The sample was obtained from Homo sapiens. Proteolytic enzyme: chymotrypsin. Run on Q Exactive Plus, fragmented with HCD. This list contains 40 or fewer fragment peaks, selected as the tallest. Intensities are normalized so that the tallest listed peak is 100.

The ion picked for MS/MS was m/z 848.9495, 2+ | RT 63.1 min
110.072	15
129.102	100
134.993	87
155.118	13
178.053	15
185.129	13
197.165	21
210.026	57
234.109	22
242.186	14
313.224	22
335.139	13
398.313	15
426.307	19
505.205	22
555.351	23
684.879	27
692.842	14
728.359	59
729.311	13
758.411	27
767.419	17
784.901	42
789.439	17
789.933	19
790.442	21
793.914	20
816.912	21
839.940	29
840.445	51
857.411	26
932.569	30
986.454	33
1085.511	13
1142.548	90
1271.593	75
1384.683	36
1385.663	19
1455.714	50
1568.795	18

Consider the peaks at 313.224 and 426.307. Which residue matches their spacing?
The interval measures 113.083 and matches leucine or isoleucine (L/I), residue mass 113.084.

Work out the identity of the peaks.
ion	m/z
internal-LA	185.129
b2	242.186
b3	313.224
a4	398.313
b4	426.307
b5	555.351
b12^2+	684.879
y11^2+	692.842
y12^2+	728.359
y5	729.311
b13^2+	758.411
y13^2+	784.901
precursor-18^2+	839.940
precursor-17^2+	840.445
y6	857.411
y7	986.454
y8	1085.511
y9	1142.548
y10	1271.593
y11	1384.683
y12	1455.714
y13	1568.795

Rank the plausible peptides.
KLALEGVEKERDFY - firm